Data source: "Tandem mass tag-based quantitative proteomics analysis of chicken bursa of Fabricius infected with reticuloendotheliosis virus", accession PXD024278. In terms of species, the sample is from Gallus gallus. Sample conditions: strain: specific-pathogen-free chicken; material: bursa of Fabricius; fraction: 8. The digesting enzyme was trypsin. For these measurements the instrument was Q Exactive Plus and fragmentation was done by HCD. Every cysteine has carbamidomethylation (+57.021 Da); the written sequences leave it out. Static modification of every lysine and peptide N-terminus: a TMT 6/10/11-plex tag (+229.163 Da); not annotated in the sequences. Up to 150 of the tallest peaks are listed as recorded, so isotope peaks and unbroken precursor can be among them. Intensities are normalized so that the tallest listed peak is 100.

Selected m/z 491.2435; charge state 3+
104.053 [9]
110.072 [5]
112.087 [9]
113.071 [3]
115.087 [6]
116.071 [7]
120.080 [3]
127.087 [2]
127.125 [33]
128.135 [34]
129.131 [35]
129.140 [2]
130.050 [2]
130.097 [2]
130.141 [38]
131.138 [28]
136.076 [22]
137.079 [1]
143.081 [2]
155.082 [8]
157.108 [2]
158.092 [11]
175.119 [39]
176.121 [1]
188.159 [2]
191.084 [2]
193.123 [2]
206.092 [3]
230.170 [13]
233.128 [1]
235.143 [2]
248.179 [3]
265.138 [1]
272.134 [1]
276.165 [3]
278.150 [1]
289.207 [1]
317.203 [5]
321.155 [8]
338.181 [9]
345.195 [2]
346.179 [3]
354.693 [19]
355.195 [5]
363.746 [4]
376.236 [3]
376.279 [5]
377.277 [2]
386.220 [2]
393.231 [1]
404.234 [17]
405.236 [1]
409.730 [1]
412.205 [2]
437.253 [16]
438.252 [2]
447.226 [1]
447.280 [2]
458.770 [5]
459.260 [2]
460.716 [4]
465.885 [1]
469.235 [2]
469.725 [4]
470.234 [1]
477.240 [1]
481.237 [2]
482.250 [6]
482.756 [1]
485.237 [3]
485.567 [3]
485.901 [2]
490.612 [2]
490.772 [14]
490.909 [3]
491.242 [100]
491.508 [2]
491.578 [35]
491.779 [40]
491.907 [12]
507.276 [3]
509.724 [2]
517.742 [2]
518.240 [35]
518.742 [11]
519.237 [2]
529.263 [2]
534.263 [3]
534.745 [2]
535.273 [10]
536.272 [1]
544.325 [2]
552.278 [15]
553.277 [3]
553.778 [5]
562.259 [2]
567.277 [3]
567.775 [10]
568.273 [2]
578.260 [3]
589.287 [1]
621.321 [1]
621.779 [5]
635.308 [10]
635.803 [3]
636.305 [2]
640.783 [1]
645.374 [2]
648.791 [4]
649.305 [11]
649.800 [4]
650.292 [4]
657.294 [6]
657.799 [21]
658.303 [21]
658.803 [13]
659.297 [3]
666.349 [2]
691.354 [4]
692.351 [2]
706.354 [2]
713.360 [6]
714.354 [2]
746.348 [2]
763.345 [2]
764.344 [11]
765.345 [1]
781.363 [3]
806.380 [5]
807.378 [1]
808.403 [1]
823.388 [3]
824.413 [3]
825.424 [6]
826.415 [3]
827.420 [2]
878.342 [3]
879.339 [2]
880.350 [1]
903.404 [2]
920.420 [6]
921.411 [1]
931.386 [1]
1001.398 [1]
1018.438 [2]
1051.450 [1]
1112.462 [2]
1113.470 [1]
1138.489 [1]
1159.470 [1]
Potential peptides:
  SSMNDRDVYR, firm
PTMs: only the fixed ones; Monoisotopic mass: 1470.7088 Da; Backbone bonds with an ion: 9 of 9; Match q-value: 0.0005; Protein match: A-kinase anchoring protein 8 like (AKAP8L, A0A8V0XAX3); Protein positions: 156-165; Observed mass: 1470.709 Da
Fragment matches: 175.119 (y1); 338.181 (y2); 437.253 (y3); 552.278 (y4); 354.693 (y5^2); 412.205 (y6^2); 534.745 (y8^2); 578.260 (y9^2); 317.203 (b1); 404.234 (b2); 535.273 (b3); 764.344 (b5); 518.240 (b7^2); 567.775 (b8^2); 157.108 (y1-H2O); 158.092 (y1-NH3); 321.155 (y2-NH3); 534.263 (y4-H2O); 691.354 (y5-NH3); 346.179 (y5-NH3^2); 806.380 (y6-NH3); 920.420 (y7-NH3); 460.716 (y7-NH3^2); 1051.450 (y8-NH3); 1138.489 (y9-NH3); 386.220 (b2-H2O); 1018.438 (b7-NH3); 509.724 (b7-NH3^2); 289.207 (a1); 376.236 (a2); 507.276 (a3); 485.237 (parent-H2O^3); 491.242 (parent^3); 272.134 (internal-DR); 104.053 (imm M); 112.087 (imm R-NH3); 136.076 (imm Y); 230.170 (whole tag); 127.125 (tag reporter); 128.135 (tag reporter); 129.131 (tag reporter); 129.140 (tag reporter); 130.141 (tag reporter); 131.138 (tag reporter); 137.079 (imm Y iso1); 176.121 (y1 iso1); 355.195 (y5^2 iso1); 405.236 (b2 iso1); 485.567 (parent-H2O^3 iso1); 485.901 (parent-H2O^3 iso2); 491.578 (parent^3 iso1); 491.907 (parent^3 iso2); 518.742 (b7^2 iso1); 536.272 (b3 iso1); 553.277 (y4 iso1); 568.273 (b8^2 iso1); 692.351 (y5-NH3 iso1); 765.345 (b5 iso1); 807.378 (y6-NH3 iso1)